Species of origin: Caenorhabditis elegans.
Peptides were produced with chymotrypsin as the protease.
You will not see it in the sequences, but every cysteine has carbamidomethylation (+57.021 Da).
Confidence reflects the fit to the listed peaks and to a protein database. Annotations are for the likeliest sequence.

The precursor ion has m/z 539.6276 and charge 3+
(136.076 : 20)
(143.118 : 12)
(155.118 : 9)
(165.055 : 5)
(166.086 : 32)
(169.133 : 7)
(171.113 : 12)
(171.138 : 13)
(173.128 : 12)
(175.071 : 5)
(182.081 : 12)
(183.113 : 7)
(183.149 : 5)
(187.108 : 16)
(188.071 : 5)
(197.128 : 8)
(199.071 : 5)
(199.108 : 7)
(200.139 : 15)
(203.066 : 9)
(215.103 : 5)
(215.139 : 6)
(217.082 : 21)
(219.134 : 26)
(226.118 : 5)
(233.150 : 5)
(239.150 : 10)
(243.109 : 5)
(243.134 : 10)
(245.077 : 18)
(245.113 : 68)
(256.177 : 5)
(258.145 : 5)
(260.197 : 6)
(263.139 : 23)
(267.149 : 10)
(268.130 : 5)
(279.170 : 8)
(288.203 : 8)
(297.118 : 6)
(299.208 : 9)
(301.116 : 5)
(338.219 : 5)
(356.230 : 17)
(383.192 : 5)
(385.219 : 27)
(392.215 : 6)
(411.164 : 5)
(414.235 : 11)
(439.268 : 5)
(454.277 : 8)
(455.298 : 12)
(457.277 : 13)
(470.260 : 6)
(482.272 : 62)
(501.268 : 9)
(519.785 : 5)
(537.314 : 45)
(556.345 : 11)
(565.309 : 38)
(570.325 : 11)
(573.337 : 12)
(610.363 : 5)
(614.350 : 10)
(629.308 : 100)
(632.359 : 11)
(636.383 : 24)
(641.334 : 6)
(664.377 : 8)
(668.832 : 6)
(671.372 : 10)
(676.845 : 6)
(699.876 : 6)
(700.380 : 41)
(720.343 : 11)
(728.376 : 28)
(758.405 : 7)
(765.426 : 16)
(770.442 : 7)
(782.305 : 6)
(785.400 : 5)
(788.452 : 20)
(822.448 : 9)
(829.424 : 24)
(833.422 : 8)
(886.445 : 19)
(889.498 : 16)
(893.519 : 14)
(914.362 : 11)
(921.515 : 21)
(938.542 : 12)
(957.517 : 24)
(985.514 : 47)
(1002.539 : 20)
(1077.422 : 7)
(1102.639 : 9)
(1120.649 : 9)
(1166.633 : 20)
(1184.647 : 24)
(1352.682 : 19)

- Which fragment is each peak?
  219.134 → y2 +SL
632.359 → y6
788.452 → y8 +GV
889.498 → y9 +T
256.177 → b2 +VR
385.219 → b3 +E
482.272 → b4 +P
629.308 → b5 +M(+15.99)
728.376 → b6 +V
829.424 → b7 +T
886.445 → b8 +G
985.514 → b9 +V
1184.647 → b11 +KA
699.876 → b13(2+) +VD
614.350 → y6-18
770.442 → y8-18
239.150 → b2-17
565.309 → b5-64
664.377 → b6-64
765.426 → b7-64
822.448 → b8-64
921.515 → b9-64
1120.649 → b11-64
1166.633 → b11-18
454.277 → a4
700.380 → a6
957.517 → a9
258.145 → internal VTG
299.208 → internal VKA
356.230 → internal GVKA
414.235 → internal KAVD

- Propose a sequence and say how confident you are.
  {"VREPM(+15.99)VTGVKAVDSL": 0.99}